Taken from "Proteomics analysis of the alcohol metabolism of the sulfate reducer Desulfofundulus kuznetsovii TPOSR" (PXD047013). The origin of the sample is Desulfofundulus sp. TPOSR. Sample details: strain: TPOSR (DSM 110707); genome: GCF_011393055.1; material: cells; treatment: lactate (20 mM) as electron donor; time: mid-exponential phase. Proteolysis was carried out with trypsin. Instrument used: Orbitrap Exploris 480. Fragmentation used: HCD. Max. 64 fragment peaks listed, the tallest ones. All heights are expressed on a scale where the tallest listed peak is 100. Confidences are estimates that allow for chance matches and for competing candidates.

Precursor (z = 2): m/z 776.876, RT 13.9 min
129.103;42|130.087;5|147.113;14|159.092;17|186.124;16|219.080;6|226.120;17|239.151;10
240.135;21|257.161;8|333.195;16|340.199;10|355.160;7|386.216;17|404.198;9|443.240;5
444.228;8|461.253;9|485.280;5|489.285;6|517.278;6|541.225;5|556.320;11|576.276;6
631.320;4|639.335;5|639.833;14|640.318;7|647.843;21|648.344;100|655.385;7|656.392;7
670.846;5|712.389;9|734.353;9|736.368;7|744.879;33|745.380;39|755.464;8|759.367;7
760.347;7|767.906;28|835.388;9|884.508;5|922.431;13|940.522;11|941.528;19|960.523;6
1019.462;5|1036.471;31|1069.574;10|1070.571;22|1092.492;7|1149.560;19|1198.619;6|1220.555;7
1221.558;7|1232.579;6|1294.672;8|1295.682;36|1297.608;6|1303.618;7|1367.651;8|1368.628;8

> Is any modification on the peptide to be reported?
Yes: oxidation on M4.

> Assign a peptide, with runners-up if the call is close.
GKAM(+15.99)INSTSADQWK - 99%

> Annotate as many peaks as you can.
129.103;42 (y1-H2O+)|130.087;5 (y1-NH3+)|147.113;14 (y1+)|159.092;17 (immonium W)|186.124;16 (b2+)|219.080;6 (?)|226.120;17 (?)|239.151;10 (b3-H2O+)
240.135;21 (b3-NH3+)|257.161;8 (b3+)|333.195;16 (y2+)|340.199;10 (b4-CH4SO+)|355.160;7 (?)|386.216;17 (?)|404.198;9 (b4+)|443.240;5 (y3-H2O+)
444.228;8 (y3-NH3+)|461.253;9 (y3+)|485.280;5 (?)|489.285;6 (a5+)|517.278;6 (b5+)|541.225;5 (?)|556.320;11 (?)|576.276;6 (y4+)
631.320;4 (b6+)|639.335;5 (?)|639.833;14 (?)|640.318;7 (?)|647.843;21 (?)|648.344;100 (?)|655.385;7 (?)|656.392;7 (?)
670.846;5 (?)|712.389;9 (?)|734.353;9 (y6+)|736.368;7 (?)|744.879;33 (prec-CH4SO++)|745.380;39 (prec-CH4SO++ iso1)|755.464;8 (?)|759.367;7 (?)
760.347;7 (?)|767.906;28 (?)|835.388;9 (y7+)|884.508;5 (?)|922.431;13 (y8+)|940.522;11 (?)|941.528;19 (?)|960.523;6 (?)
1019.462;5 (y9-NH3+)|1036.471;31 (y9+)|1069.574;10 (?)|1070.571;22 (?)|1092.492;7 (b11+)|1149.560;19 (y10+)|1198.619;6 (?)|1220.555;7 (b12+)
1221.558;7 (b12+ iso1)|1232.579;6 (?)|1294.672;8 (?)|1295.682;36 (?)|1297.608;6 (?)|1303.618;7 (?)|1367.651;8 (y12+)|1368.628;8 (?)
Likely interfering peptide: EKPQEGEVVAVGPGR, charge 2, m/z 776.41; its peaks: y4+ = 386.216, y6+ = 556.320, y10+ = 940.522, y11+ = 1069.574, y13+ = 1294.672